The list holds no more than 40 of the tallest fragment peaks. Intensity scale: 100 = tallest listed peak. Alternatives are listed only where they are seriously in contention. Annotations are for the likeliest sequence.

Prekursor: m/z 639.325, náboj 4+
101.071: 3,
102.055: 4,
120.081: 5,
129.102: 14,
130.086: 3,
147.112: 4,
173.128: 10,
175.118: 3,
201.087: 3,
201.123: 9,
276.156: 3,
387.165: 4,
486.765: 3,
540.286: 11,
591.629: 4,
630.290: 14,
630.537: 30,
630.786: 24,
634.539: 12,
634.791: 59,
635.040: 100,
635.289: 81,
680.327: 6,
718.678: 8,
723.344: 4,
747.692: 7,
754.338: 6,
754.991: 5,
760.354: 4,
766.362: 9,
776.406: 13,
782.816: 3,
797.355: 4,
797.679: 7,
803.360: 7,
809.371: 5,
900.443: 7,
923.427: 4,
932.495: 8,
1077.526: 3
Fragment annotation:
y1 147.112
y8 923.427
y16^2 900.443
y19^2 1077.526
y19^3 718.678
y20^3 747.692
b2 201.123
y1-H2O 129.102
y1-NH3 130.086
a2 173.128
immonium Q 101.071
immonium E 102.055
First choice: ISISPEQPTHANLKDPIC[+57.0215]DAYGK (90%)
PTMs: carbamidomethylation on C18
Elemental formula: C111H176N30O37S
Theoretical neutral mass: 2553.2533 Da
Explained intensity: 15%
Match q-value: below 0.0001
Precursor neutral mass: 2553.271 Da
Order not fixed by the main ion series: I1-S2, P5-Q7, P8-D15, P16-G22

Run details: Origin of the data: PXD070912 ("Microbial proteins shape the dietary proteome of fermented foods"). Conditions of this sample: material: tempeh; extract: SDS lysate, S-Trap tryptic peptides. Cleaved with trypsin. MS/MS on Orbitrap Exploris 480, fragmentation by HCD.